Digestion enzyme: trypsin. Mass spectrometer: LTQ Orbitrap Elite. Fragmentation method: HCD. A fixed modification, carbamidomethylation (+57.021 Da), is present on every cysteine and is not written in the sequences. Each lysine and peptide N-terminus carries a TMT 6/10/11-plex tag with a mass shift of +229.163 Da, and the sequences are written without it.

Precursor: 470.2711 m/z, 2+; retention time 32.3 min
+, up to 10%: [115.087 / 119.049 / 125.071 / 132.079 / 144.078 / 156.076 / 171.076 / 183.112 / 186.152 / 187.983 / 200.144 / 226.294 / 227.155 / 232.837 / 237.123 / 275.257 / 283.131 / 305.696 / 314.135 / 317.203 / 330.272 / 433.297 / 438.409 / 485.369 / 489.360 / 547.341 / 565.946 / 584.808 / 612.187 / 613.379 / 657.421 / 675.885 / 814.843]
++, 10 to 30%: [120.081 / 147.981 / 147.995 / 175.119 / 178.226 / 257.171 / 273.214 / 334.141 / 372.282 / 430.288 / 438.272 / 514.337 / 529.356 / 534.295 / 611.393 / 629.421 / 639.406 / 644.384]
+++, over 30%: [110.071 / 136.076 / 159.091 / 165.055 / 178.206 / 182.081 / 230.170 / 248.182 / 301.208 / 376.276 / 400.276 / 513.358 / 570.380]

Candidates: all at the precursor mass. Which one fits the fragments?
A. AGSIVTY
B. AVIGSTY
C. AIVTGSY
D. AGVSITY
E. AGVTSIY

Option B. Matched b and y ions: 4 for A, 7 for B, 3 for C, 4 for D and 2 for E.

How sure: 0.98
Peaks accounted for:
- 400.276: b2+
- 230.170: cleaved tag
- 301.208: b1+
- 136.076: immonium Y
- 513.358: b3+
- 182.081: y1+
- 570.380: b4+
- 372.282: a2+
- 629.421: a5+
- 639.406: b5-H2O+
- 273.214: a1+
- 485.369: a3+
- 657.421: b5+
- 283.131: y2+